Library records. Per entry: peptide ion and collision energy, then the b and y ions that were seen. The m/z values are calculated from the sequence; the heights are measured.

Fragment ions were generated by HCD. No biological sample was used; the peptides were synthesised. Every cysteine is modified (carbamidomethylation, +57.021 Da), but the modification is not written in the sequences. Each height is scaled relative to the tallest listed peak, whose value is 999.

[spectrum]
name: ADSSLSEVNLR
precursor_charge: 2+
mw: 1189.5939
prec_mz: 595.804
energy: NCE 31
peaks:
	mz 175.119 intensity 60 = y1
	mz 187.071 intensity 160 = b2
	mz 274.103 intensity 50 = b3
	mz 288.203 intensity 20 = y2
	mz 361.135 intensity 30 = b4
	mz 402.246 intensity 100 = y3
	mz 415.740 intensity 10 = y7^2
	mz 474.219 intensity 20 = b5
	mz 501.314 intensity 180 = y4
	mz 630.357 intensity 220 = y5
	mz 717.389 intensity 999 = y6
	mz 830.473 intensity 280 = y7
	mz 917.505 intensity 160 = y8
	mz 1004.537 intensity 140 = y9
	mz 1119.564 intensity 10 = y10

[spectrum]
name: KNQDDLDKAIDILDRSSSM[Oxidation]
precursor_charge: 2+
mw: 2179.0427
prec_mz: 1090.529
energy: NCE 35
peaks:
	mz 166.053 intensity 206 = y1
	mz 243.145 intensity 216 = b2
	mz 253.085 intensity 155 = y2
	mz 340.117 intensity 62 = y3
	mz 371.204 intensity 227 = b3
	mz 486.231 intensity 659 = b4
	mz 583.250 intensity 639 = y5
	mz 601.258 intensity 628 = b5
	mz 698.277 intensity 144 = y6
	mz 714.342 intensity 268 = b6
	mz 811.361 intensity 412 = y7
	mz 829.369 intensity 999 = b7
	mz 877.458 intensity 93 = b15^2
	mz 924.445 intensity 628 = y8
	mz 957.464 intensity 360 = b8
	mz 964.490 intensity 103 = b17^2
	mz 969.460 intensity 124 = y17^2
	mz 1008.006 intensity 144 = b18^2
	mz 1028.501 intensity 299 = b9
	mz 1039.472 intensity 433 = y9
	mz 1141.585 intensity 268 = b10
	mz 1152.557 intensity 371 = y10
	mz 1223.594 intensity 536 = y11
	mz 1256.612 intensity 319 = b11
	mz 1351.689 intensity 175 = y12
	mz 1369.696 intensity 93 = b12
	mz 1466.716 intensity 93 = y13

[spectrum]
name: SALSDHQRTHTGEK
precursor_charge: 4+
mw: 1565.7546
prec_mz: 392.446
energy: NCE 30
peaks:
	mz 147.113 intensity 400 = y1
	mz 159.076 intensity 420 = b2
	mz 276.155 intensity 30 = y2
	mz 333.177 intensity 130 = y3
	mz 365.188 intensity 210 = y9^3
	mz 414.720 intensity 30 = y7^2
	mz 432.541 intensity 480 = y11^3
	mz 434.225 intensity 170 = y4
	mz 470.236 intensity 500 = y12^3
	mz 478.749 intensity 120 = y8^2
	mz 547.279 intensity 509 = y9^2
	mz 567.276 intensity 30 = b10^2
	mz 604.792 intensity 260 = y10^2
	mz 617.800 intensity 30 = b11^2
	mz 648.308 intensity 999 = y11^2
	mz 704.850 intensity 50 = y12^2

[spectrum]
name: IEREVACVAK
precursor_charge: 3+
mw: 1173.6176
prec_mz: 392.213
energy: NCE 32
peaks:
	mz 147.113 intensity 609 = y1
	mz 218.150 intensity 799 = y2
	mz 239.128 intensity 30 = y4^2
	mz 243.134 intensity 50 = b2
	mz 264.642 intensity 90 = b4^2
	mz 314.177 intensity 20 = b5^2
	mz 317.218 intensity 250 = y3
	mz 349.695 intensity 20 = b6^2
	mz 399.235 intensity 120 = b3
	mz 466.753 intensity 260 = y8^2
	mz 477.249 intensity 310 = y4
	mz 528.278 intensity 360 = b4
	mz 531.274 intensity 999 = y9^2
	mz 548.286 intensity 310 = y5
	mz 627.346 intensity 220 = b5
	mz 647.354 intensity 40 = y6
	mz 698.383 intensity 170 = b6
	mz 776.397 intensity 40 = y7
	mz 858.414 intensity 60 = b7

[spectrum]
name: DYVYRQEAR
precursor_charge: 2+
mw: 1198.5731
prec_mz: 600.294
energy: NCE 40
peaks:
	mz 175.119 intensity 999 = y1
	mz 246.156 intensity 989 = y2
	mz 279.098 intensity 699 = b2
	mz 375.199 intensity 60 = y3
	mz 378.166 intensity 160 = b3
	mz 461.249 intensity 60 = y7^2
	mz 503.257 intensity 280 = y4
	mz 542.780 intensity 519 = y8^2
	mz 697.330 intensity 110 = b5
	mz 825.389 intensity 70 = b6
	mz 954.432 intensity 220 = b7
	mz 1025.469 intensity 50 = b8

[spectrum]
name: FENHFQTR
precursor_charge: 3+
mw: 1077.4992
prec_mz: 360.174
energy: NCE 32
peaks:
	mz 175.119 intensity 415 = y1
	mz 276.167 intensity 180 = y2
	mz 277.118 intensity 22 = b2
	mz 344.680 intensity 449 = y5^2
	mz 401.701 intensity 67 = y6^2
	mz 404.225 intensity 471 = y3
	mz 466.223 intensity 34 = y7^2
	mz 528.220 intensity 22 = b4
	mz 551.294 intensity 999 = y4
	mz 688.353 intensity 146 = y5

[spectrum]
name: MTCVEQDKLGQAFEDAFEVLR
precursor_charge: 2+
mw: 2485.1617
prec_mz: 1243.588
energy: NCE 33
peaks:
	mz 175.119 intensity 360 = y1
	mz 233.095 intensity 60 = b2
	mz 288.203 intensity 150 = y2
	mz 387.271 intensity 290 = y3
	mz 393.126 intensity 480 = b3
	mz 492.194 intensity 220 = b4
	mz 516.314 intensity 130 = y4
	mz 621.237 intensity 200 = b5
	mz 663.382 intensity 120 = y5
	mz 734.420 intensity 859 = y6
	mz 749.296 intensity 80 = b6
	mz 811.930 intensity 100 = y14^2
	mz 849.446 intensity 190 = y7
	mz 864.323 intensity 100 = b7
	mz 978.489 intensity 190 = y8
	mz 992.418 intensity 50 = b8
	mz 1105.502 intensity 190 = b9
	mz 1125.557 intensity 390 = y9
	mz 1127.544 intensity 90 = y19^2
	mz 1162.523 intensity 60 = b10
	mz 1196.595 intensity 410 = y10
	mz 1290.582 intensity 60 = b11
	mz 1324.653 intensity 140 = y11
	mz 1381.675 intensity 999 = y12
	mz 1494.759 intensity 509 = y13
	mz 1622.854 intensity 210 = y14
	mz 1865.939 intensity 50 = y16
	mz 1994.982 intensity 50 = y17

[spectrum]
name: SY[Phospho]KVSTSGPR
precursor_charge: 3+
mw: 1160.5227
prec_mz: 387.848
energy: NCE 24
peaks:
	mz 136.589 intensity 20 = y2^2
	mz 165.100 intensity 10 = y3^2
	mz 175.119 intensity 40 = y1
	mz 208.616 intensity 70 = y4^2
	mz 259.140 intensity 70 = y5^2
	mz 272.172 intensity 120 = y2
	mz 279.620 intensity 30 = b4^2
	mz 323.136 intensity 110 = b5^2
	mz 329.193 intensity 420 = y3
	mz 331.069 intensity 120 = b2
	mz 373.660 intensity 60 = b6^2
	mz 416.225 intensity 999 = y4
	mz 459.164 intensity 120 = b3
	mz 517.273 intensity 310 = y5
	mz 537.753 intensity 250 = y9^2
	mz 558.232 intensity 140 = b4
	mz 604.305 intensity 150 = y6
	mz 645.264 intensity 60 = b5
	mz 703.373 intensity 20 = y7
	mz 746.312 intensity 20 = b6